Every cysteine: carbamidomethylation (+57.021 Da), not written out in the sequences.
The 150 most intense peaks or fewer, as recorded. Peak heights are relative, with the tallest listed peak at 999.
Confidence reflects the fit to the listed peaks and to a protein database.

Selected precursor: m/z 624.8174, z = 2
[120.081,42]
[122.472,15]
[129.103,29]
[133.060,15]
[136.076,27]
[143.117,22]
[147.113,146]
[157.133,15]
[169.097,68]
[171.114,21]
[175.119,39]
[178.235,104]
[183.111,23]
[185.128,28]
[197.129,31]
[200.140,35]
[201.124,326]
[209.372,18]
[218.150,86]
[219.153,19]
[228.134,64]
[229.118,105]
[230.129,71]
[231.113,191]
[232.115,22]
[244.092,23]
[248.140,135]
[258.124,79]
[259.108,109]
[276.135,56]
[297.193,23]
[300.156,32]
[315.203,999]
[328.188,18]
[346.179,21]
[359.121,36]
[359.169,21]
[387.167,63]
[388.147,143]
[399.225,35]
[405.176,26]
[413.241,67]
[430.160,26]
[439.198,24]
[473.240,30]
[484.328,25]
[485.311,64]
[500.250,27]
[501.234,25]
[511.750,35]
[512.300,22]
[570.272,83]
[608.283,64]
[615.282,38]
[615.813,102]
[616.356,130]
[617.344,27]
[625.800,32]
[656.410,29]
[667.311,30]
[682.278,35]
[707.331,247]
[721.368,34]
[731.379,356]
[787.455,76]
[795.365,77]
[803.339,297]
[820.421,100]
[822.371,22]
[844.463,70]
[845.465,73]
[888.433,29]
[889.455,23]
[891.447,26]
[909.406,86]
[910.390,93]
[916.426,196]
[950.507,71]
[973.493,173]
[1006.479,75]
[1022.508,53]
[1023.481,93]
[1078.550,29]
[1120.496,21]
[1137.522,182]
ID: QFEIDMGIPAK (confident, 99%)
Mods: none; Formula: C56H89N13O17S; Calculated monoisotopic mass: 1247.6220 Da; Error: -1.4 ppm; Matched intensity: 58%; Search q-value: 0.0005; Residues whose order the peaks leave open: Q1-F2, G7-I8
Fragment matches: 120.08 (imm. F), 129.10 (y_1-18), 143.12 (internal-GI-28), 147.11 (y_1), 169.10 (internal-PA), 171.11 (internal-GI), 200.14 (y_2-18), 201.12 (y_2-17), 218.15 (y_2), 219.15 (y_2 13C), 229.12 (internal-ID), 248.14 (a_2), 258.12 (b_2-18), 259.11 (b_2-17), 276.14 (b_2), 297.19 (y_3-18), 315.20 (y_3), 387.17 (b_3-18), 388.15 (b_3-17), 405.18 (b_3), 485.31 (y_5), 500.25 (b_4-18), 501.23 (b_4-17), 615.28 (b_5-18), 615.81 (precursor-18^2), 616.36 (y_6), 731.38 (y_7), 803.34 (b_7-18), 844.46 (y_8), 845.47 (y_8 13C), 916.43 (b_8-18)

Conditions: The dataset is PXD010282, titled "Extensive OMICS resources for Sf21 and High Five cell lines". Organisms in this study: Spodoptera frugiperda and Trichoplusia ni. Recorded for this sample: strain: High Five; material: cells; extract: tryptic peptides, high pH reversed-phase prefractionated; method: MaxQuant Andromeda peak list, HCD FTMS. Proteins were digested with trypsin. The peak lists were processed by MaxQuant, which moves fragments of known charge to their 1+ m/z.